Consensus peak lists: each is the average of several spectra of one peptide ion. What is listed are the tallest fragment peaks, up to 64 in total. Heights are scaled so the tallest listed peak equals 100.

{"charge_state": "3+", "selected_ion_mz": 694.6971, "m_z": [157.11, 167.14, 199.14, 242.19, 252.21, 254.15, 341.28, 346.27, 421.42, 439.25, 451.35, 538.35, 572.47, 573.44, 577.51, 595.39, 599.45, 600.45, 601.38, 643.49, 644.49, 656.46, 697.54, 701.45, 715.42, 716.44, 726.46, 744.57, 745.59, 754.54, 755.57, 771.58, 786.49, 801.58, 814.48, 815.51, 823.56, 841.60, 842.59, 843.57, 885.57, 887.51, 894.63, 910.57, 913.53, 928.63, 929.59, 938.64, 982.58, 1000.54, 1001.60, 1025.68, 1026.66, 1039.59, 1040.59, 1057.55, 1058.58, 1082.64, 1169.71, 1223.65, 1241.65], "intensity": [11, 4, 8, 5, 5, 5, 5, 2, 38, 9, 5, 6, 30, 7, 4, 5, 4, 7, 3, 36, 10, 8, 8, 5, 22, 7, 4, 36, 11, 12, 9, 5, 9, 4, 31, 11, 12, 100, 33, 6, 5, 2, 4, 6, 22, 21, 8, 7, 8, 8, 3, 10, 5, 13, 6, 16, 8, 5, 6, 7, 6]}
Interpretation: LYWHDVVSGPSPTAVQVAR [high, 99%]
Modified residues: none | Elemental formula: C95H144N26O27 | Theoretical neutral mass: 2081.0694 Da | Order not fixed by the main ion series: L1-H4, V15-R19
Fragment assignments: y1-H2O (157.11), y8²⁺ (421.42), y5 (572.47), y5+i (573.44), b4 (600.45), b4+i (601.38), y6 (643.49), y6+i (644.49), b5 (715.42), b5+i (716.44), y7-H2O (726.46), y7 (744.57), y7+i (745.59), a6 (786.49), y16-H2O²⁺ (801.58), b6 (814.48), b6+i (815.51), y8-H2O (823.56), y8 (841.60), y8+i (842.59), a7 (885.57), y17-H2O²⁺ (894.63), b7 (913.53), y9 (928.63), y9+i (929.59), b8-H2O (982.58), b8 (1000.54), b8+i (1001.60), y10 (1025.68), y10+i (1026.66), b9-H2O (1039.59), b9-H2O+i (1040.59), b9 (1057.55), b9+i (1058.58), y11 (1082.64), y12 (1169.71), b11-H2O (1223.65), b11 (1241.65)

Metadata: This one is from Zea mays. How were the ions fragmented? By HCD. Low-resolution MS/MS; allow 0.5 m/z on fragment masses.